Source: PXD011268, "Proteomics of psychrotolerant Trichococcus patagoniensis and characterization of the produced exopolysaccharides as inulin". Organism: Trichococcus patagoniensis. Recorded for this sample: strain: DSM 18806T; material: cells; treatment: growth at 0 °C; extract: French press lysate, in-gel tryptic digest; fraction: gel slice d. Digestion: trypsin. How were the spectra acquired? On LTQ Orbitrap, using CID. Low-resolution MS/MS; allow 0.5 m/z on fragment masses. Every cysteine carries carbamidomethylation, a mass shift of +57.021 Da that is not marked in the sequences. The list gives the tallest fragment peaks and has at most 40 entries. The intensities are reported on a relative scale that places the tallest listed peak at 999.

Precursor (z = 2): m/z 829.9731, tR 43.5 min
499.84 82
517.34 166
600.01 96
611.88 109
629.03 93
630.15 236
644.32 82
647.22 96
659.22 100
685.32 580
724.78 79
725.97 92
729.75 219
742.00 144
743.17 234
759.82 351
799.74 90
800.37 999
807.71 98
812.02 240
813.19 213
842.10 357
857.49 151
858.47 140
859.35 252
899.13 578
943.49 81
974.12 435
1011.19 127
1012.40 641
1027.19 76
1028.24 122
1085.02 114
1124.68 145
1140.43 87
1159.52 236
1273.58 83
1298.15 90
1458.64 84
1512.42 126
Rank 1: SLGQNFLVDPNILTK
Confidence: 90%
Monoisotopic mass: 1657.9039 Da
Mass error: +16.7 ppm
From protein: Ribosomal RNA small subunit methyltransferase A (rsmA, A0A2T5IPB5)
Location: 30-44
Organism: Trichococcus patagoniensis
Precursor neutral mass: 1657.932 Da
Order not fixed by the main ion series: S1-L2, G3-Q4, P10-T14
Ion assignments: b6-H2O 629.03; b6-NH3 630.15; b6 647.22; y6 685.32; y13(2+) 729.75; b7-NH3 743.17; y7 800.37; b8 859.35; y8 899.13; b9 974.12; y9 1012.40; y10 1159.52; y11 1273.58; y13 1458.64; b14 1512.42